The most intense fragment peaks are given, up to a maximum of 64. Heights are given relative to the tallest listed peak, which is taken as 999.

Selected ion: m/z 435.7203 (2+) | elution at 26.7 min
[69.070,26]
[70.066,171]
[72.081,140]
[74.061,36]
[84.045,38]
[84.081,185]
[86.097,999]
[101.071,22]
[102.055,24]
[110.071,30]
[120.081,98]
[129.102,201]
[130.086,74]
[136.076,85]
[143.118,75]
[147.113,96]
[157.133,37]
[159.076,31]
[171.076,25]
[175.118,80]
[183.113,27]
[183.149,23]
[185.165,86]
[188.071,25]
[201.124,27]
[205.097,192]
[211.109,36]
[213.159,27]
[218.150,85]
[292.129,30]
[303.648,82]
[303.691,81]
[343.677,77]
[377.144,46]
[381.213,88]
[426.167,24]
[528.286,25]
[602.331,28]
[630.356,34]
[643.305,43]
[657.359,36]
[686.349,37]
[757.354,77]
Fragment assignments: 147.11 y1+ +K, 218.15 y2+ +A, 381.21 y3+ +Y, 528.29 y4+ +F, 643.31 y5+ +D, 757.35 y6+ +N, 129.10 y1-H2O+, 130.09 y1-NH3+, 201.12 y2-NH3+, 211.11 b2-NH3+, 377.14 int NDF, 426.17 int DFY, 84.08 imm(K-NH3), 86.10 imm(L/I), 120.08 imm(F), 136.08 imm(Y)
Interpretation: INDFYAK - 99%
PTMs: none; Backbone bonds with an ion: 6 of 6; Neutral mass: 869.426 Da; Order not shown by the fragments: none

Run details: Sample source (organism): Burkholderia sp. H5.7(2011). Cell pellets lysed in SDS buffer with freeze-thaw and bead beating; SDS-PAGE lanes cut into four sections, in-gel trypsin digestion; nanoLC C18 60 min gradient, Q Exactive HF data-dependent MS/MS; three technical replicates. The protease used was trypsin.